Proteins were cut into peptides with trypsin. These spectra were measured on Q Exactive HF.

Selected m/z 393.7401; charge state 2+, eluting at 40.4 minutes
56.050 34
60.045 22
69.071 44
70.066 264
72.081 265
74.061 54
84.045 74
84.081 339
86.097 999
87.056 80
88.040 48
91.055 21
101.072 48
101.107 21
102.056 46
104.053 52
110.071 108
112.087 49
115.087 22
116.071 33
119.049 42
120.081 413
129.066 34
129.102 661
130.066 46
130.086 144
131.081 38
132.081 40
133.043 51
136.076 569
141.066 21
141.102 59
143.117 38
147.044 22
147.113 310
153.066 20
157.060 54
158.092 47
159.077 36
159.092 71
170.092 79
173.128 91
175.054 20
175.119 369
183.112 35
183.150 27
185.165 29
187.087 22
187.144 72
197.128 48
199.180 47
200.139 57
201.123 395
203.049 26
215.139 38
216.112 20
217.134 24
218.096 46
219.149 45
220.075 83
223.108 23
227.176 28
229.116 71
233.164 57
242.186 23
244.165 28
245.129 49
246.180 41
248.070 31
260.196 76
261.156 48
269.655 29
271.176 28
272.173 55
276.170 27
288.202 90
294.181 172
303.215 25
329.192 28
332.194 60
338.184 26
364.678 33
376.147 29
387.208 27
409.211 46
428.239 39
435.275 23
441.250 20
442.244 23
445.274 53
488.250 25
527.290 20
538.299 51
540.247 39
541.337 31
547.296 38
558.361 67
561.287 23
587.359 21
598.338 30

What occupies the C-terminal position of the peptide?
Lysine (K).

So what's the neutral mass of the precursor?
The calculation (m/z − 1.00728) × 2 returns 785.466 Da.

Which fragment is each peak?
147.113 y1 +K, 261.156 y2 +N, 332.194 y3 +A, 445.274 y4 +L, 558.361 y5 +L, 229.116 b2 +DI, 129.102 y1-H2O, 130.086 y1-NH3, 541.337 y5-NH3, 88.040 a1, 201.123 a2, 84.081 immonium K-NH3, 86.097 immonium L/I, 87.056 immonium N, 101.107 immonium K

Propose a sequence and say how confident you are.
DILLANK
Match probability: 95%
Also possible: none in contention

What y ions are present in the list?
y1, y2, y3, y4 and y5.

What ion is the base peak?
m/z 86.097 is labelled immonium L/I, which refers to the immonium ion of leucine or isoleucine.

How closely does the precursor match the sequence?
theoretical_mz=393.7396; error=+1.2 ppm.

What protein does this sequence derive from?
Leucine-rich PPR motif-containing protein, mitochondrial (A0A7M7LV84), residues 282 to 288.